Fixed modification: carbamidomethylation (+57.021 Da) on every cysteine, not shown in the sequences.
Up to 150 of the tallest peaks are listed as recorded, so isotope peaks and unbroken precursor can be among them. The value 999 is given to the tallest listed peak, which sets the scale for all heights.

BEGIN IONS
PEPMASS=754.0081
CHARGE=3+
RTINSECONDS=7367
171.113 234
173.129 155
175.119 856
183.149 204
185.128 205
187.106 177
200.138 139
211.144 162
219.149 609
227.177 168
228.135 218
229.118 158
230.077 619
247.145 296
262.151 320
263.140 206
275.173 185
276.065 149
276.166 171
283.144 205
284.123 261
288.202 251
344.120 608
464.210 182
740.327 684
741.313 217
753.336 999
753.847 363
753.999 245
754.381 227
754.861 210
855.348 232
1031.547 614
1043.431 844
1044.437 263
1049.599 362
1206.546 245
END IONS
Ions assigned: 175.119 y1; 262.151 y2; 464.210 y4; 740.327 y6; 855.348 y7; 1043.431 y9; 171.113 b2; 1044.437 y9 13C
Peptide: GILGYCDEPLVSTDFESDSR
Match confidence: fairly confident
Alternative assignments: none
Mods: only the fixed ones; Monoisotopic mass: 2259.0001 Da; Error: +1.0 ppm; Intensity explained: 30%; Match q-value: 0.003; Order not fixed by the main ion series: G1-I2, L3-V11, S12-T13, F15-E16, S17-D18

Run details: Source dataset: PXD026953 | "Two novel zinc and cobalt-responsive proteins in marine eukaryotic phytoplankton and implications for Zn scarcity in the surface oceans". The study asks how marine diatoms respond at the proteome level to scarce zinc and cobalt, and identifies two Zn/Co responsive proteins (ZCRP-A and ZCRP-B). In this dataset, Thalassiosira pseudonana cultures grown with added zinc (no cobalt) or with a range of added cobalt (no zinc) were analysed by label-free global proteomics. Sample conditions: organism: Thalassiosira pseudonana; strain: CCMP1335; material: whole cells; treatment: cobalt added (no zinc); time: log phase; medium: EDTA-buffered trace metal seawater medium. Peptides were generated by digestion with trypsin. Acquisition was done on Q Exactive.